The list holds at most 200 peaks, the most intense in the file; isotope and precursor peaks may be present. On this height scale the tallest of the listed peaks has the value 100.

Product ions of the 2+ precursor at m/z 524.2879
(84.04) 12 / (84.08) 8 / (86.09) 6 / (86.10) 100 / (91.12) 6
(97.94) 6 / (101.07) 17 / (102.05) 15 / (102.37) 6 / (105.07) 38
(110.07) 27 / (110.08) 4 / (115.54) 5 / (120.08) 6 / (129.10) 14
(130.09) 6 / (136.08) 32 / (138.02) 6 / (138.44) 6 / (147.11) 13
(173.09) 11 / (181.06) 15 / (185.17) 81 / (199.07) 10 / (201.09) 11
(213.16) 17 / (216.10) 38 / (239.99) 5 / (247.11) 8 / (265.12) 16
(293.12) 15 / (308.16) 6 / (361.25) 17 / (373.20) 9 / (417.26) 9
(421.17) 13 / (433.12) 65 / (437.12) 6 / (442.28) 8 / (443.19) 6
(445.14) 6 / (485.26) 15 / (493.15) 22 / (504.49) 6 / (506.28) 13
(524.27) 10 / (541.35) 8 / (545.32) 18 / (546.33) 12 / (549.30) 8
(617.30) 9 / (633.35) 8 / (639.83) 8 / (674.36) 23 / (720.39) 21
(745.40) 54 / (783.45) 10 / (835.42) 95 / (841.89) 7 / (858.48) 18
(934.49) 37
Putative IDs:
#1 IVDSSGQTLK (firm, 99%)
Chemical formula: C44H78N12O17; Explained intensity: 41%; Bonds covered: 7 of 9; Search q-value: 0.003; Protein's organism: Homo sapiens; Order not shown by the fragments: G6-Q7, T8-L9
Peak annotations: 84.04 (imm(Q-NH3)); 84.08 (imm(K-NH3)); 86.10 (imm(L/I)); 101.07 (imm(Q)); 129.10 (y1-H2O); 130.09 (y1-NH3); 147.11 (y1); 185.17 (a2); 213.16 (b2); 361.25 (y3); 546.33 (y5); 633.35 (y6); 720.39 (y7); 835.42 (y8); 934.49 (y9)

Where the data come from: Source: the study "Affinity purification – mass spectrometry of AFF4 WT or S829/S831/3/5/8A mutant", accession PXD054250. Derived from Homo sapiens. Recorded for this sample: strain: HEK293T; material: cells; treatment: insulin; dose: 100 nM; time: 30 min; extract: anti-FLAG immunoprecipitation. Digest: trypsin. Instrument: Orbitrap Fusion Lumos. Fragments with a clear isotope pattern were recalculated as singly charged ions.